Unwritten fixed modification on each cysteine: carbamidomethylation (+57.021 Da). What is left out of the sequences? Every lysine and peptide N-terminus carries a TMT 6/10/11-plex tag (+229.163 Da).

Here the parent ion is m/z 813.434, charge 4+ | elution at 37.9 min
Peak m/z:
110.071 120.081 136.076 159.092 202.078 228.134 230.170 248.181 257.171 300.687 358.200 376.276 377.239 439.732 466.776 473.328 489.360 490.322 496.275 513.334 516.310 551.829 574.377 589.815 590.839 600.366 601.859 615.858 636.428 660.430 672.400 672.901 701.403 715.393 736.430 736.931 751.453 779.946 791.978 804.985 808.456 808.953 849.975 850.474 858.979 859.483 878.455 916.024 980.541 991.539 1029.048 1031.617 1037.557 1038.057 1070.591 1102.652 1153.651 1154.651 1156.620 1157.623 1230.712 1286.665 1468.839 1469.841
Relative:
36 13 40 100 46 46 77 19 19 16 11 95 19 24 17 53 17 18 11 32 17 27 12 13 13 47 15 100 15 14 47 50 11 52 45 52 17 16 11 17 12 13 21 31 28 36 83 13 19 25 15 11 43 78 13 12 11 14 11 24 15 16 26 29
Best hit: SKEEVAQIQSGTLEDWLYDSHK
Confidence in the match: confident, 99%
Modified residues: only the fixed ones
Molecular formula: C136[13C]12H231N32[15N]3O46
Monoisotopic mass: 3249.7126 Da
Intensity explained: 71%
Cleavages seen: 16 of 21
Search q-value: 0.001
Measured neutral mass: 3249.707 Da
Fragment ions:
m/z 110.071: imm(H)
m/z 136.076: imm(Y)
m/z 159.092: imm(W)
m/z 230.170: whole tag
m/z 257.171: y2^2
m/z 300.687: y3^2
m/z 358.200: y4^2
m/z 376.276: y1
m/z 439.732: y5^2
m/z 466.776: b4^2
m/z 496.275: y6^2
m/z 513.334: y2
m/z 516.310: b5^2
m/z 551.829: b6^2
m/z 600.366: y3
m/z 615.858: b7^2
m/z 672.400: b8^2
m/z 672.901: b8^2+i
m/z 715.393: y4
m/z 736.430: b9^2
m/z 736.931: b9^2+i
m/z 779.946: b10^2
m/z 808.456: b11^2
m/z 808.953: b11^2+i
m/z 849.975: b12-H2O^2
m/z 850.474: b12-NH3^2
m/z 858.979: b12^2
m/z 859.483: b12^2+i
m/z 878.455: y5
m/z 991.539: y6
m/z 1029.048: b15-NH3^2
m/z 1031.617: b5
m/z 1037.557: b15^2
m/z 1038.057: b15^2+i
m/z 1102.652: b6
m/z 1230.712: b7

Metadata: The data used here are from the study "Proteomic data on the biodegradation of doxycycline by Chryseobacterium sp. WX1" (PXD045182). The origin of the sample is Chryseobacterium sp. P567. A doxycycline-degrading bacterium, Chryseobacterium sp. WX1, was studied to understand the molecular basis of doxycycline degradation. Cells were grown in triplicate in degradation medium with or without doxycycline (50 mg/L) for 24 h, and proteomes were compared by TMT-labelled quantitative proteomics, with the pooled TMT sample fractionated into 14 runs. Proteolytic enzyme: trypsin. Setup: Orbitrap Exploris 480, HCD.